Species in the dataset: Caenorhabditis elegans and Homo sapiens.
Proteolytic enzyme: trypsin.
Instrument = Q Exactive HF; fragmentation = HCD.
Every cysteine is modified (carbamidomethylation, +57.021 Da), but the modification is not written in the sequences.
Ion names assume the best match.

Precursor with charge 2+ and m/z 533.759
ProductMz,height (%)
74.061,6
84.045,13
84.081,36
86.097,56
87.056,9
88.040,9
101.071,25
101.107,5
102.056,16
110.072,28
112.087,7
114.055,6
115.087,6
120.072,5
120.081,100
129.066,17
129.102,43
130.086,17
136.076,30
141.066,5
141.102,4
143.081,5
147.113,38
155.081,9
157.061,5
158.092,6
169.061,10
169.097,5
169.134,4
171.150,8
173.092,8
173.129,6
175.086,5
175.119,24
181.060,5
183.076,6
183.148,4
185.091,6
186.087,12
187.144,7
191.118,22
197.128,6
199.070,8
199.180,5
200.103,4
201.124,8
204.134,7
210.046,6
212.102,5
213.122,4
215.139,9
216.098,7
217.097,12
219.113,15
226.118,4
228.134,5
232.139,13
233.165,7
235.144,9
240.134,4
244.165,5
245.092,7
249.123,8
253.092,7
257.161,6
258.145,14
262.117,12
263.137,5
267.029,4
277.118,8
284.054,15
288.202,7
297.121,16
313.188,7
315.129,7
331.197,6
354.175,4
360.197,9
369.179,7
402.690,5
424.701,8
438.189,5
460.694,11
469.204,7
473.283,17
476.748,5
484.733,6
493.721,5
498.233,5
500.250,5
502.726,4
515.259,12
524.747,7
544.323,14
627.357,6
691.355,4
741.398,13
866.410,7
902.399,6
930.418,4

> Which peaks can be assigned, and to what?
imm(Q-NH3): 84.045
imm(L/I): 86.097
imm(N): 87.056
imm(Q): 101.071
imm(R-NH3): 112.087
imm(F): 120.081
y1-NH3: 158.092
y1: 175.119
y2: 232.139
b2-NH3: 245.092
b2: 262.117
internal ALQ: 313.188
y3: 360.197
y4: 473.283
precursor-H2O²⁺: 524.747
y5: 544.323
y6-CH4SO: 627.357
y6: 691.355
y7-CH4SO: 741.398
y8-NH3: 902.399

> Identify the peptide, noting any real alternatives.
1. FNNM(+15.99)ALQGR (0.99)